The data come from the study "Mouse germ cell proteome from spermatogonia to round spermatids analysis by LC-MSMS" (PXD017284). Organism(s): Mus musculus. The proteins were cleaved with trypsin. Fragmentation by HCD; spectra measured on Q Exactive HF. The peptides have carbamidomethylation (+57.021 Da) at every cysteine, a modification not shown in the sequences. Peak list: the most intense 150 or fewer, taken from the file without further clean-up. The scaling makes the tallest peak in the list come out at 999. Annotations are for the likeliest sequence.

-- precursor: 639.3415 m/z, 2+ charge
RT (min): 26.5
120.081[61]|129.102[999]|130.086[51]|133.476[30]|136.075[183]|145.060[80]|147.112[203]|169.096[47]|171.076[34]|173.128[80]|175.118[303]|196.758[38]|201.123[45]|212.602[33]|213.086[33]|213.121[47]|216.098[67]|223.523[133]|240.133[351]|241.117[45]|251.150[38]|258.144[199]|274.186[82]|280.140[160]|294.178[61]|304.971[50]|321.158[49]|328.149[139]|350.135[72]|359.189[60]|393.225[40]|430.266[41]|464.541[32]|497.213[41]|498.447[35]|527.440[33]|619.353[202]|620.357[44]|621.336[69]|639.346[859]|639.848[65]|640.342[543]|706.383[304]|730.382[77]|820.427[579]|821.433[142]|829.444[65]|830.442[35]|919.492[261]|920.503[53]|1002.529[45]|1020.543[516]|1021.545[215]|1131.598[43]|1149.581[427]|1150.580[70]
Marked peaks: 175.118 [y1 +R] | 619.353 [y5] | 706.383 [y6 +S] | 820.427 [y7 +N] | 919.492 [y8 +V] | 1020.543 [y9 +T] | 1149.581 [y10 +E] | 258.144 [b2 +KE] | 359.189 [b3 +T] | 321.158 [y2-NH3] | 1002.529 [y9-H2O] | 240.133 [b2-H2O] | 241.117 [b2-NH3] | 639.346 [parent²⁺] | 169.096 [internal PA] | 173.128 [internal TV-CO] | 201.123 [internal TV] | 136.075 [imm Y] | 620.357 [y5 13C] | 639.848 [parent²⁺ 13C] | 821.433 [y7 13C] | 920.503 [y8 13C] | 1021.545 [y9 13C] | 1150.580 [y10 13C]
Proposed sequence: KETVNSPAIYR
Conf.: confident
Mods: none | Molecular formula: C56H92N16O18 | Calculated monoisotopic mass: 1276.6776 Da | Precursor error: -7.1 ppm | Share of listed intensity explained: 60% | Cleavages seen: 7 of 10 | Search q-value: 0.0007 | Precursor neutral mass: 1276.668 Da | Order taken from the database: P7-Y10